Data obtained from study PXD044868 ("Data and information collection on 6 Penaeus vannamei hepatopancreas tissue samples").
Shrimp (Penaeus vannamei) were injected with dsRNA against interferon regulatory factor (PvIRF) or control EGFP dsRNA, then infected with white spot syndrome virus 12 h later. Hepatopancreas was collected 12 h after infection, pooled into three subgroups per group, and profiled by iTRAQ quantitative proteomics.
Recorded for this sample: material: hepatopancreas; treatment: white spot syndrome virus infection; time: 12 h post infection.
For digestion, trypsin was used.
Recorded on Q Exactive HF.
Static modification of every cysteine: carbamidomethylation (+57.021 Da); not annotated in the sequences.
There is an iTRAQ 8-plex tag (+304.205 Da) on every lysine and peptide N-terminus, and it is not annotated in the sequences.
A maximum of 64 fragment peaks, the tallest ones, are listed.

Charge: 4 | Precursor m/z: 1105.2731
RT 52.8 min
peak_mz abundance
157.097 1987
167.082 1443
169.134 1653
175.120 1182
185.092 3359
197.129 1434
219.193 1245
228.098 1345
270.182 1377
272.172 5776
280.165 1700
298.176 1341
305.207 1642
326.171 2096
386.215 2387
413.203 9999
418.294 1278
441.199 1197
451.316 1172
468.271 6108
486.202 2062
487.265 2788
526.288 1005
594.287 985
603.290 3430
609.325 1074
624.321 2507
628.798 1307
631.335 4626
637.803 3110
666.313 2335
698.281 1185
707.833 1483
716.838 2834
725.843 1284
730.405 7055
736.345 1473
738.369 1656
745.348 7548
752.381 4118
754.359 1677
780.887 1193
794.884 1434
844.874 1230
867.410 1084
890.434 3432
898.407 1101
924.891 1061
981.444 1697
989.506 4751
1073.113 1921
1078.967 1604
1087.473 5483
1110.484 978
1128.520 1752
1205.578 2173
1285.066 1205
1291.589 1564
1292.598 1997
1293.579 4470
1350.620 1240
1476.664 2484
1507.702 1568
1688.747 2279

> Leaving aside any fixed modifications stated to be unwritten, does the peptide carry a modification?
No reportable modification.

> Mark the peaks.
175.12 [y1 +R], 272.17 [y2 +P], 386.22 [y3 +N], 487.27 [y4 +T], 624.32 [y5 +H], 752.38 [y6 +Q], 867.41 [y7 +D], 981.44 [y8 +N], 1128.52 [y9 +F], 1291.59 [y10 +Y], 1476.66 [y12 +GQ], 1688.75 [y14 +PD], 844.87 [y14^2+], 924.89 [y15^2+ +C], 1087.47 [y18^2+ +PVE], 1293.58 [y22^2+], 468.27 [b1 +Y], 631.34 [b2 +Y], 730.41 [b3 +V], 890.43 [b4 +C], 989.51 [b5 +V], 1205.58 [b7 +DT], 1292.60 [b8 +S], 1507.70 [b11 +GTG], 1078.97 [y18-17^2+], 1285.07 [y22-17^2+], 157.10 [internal GV], 167.08 [internal PS-18], 169.13 [internal PV-28], 185.09 [internal PS], 197.13 [internal PV], 270.18 [internal GVL], 280.17 [internal LPS-18], 298.18 [internal LPS], 326.17 [internal IDP], 413.20 [internal PSID], 441.20 [internal DPVE], 486.20 [internal PVEC], 609.33 [internal PSIDPV], 698.28 [internal PVECPD]

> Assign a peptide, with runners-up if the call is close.
YYVCVDTSGTGVLLPSIDPVECPDGQYFNDQHTNPR
How sure: 0.99

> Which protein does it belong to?
Peritrophin-44-like protein (C7M84_008578, A0A423T995), residues 45 to 80.